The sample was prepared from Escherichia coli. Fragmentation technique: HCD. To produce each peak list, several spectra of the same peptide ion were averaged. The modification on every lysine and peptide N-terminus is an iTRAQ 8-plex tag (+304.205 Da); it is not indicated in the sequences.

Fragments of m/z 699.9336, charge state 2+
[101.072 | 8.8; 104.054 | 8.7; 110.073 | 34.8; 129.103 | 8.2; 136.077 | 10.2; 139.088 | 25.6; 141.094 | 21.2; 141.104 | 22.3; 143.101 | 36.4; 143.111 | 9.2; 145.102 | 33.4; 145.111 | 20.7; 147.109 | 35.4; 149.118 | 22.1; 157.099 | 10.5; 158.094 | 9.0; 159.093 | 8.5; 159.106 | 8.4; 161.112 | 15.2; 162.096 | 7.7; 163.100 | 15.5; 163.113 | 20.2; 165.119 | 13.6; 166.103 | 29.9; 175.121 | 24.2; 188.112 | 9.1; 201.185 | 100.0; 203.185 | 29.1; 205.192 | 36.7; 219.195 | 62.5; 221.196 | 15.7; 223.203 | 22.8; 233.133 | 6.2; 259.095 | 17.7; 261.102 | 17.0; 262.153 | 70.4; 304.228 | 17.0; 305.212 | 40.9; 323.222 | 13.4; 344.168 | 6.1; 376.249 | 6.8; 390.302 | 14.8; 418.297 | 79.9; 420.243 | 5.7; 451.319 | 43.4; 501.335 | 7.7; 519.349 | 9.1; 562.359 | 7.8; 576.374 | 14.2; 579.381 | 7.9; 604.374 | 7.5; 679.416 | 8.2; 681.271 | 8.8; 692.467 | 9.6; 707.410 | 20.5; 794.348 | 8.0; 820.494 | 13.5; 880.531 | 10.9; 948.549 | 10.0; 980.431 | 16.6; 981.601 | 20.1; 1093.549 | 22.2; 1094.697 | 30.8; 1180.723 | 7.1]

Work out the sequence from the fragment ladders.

Precursor at m/z 699.9336 and 2+, hence neutral mass 1397.853 Da.

Stepping through the y ions from the C-terminus, beginning from water plus a proton (19.018):
y1 451.319: +432.301 = K(+304.21)
y2 579.381: +128.062 = Q
y3 692.467: +113.086 = L/I
y5 880.531: +188.064 = a gap (could be G + M, or S + T, in either order)
Last y ion to whole peptide (MH+): 518.33 = a gap (could be L/I + T, after taking off the terminal +304.21, in either order)

Take a proton (1.007) as the start and read the b series from the N-terminus:
b1 418.297: +417.290 = L/I with the terminal +304.21
b2 519.349: +101.052 = T
b3 576.374: +57.025 = G
b4 707.410: +131.036 = M
b5 820.494: +113.084 = L/I
b6 948.549: +128.055 = Q
Last b ion to whole peptide (MH+, less water): 432.30 = K(+304.21)

Answer: the peptide is ITGMLQK, with calculated mass 1397.853 Da. Note that the steps do not separate L from I.

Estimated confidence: 99%
Ion assignments:
immonium Q	101.072
immonium M	104.054
tag ion	305.212
a_1	390.302
b_1	418.297
y_1	451.319
b_2-H2O	501.335
b_2	519.349
y_2-NH3	562.359
b_3	576.374
y_2	579.381
a_4	679.416
y_3	692.467
b_4	707.410
b_5	820.494
y_5	880.531
b_6	948.549
y_6	981.601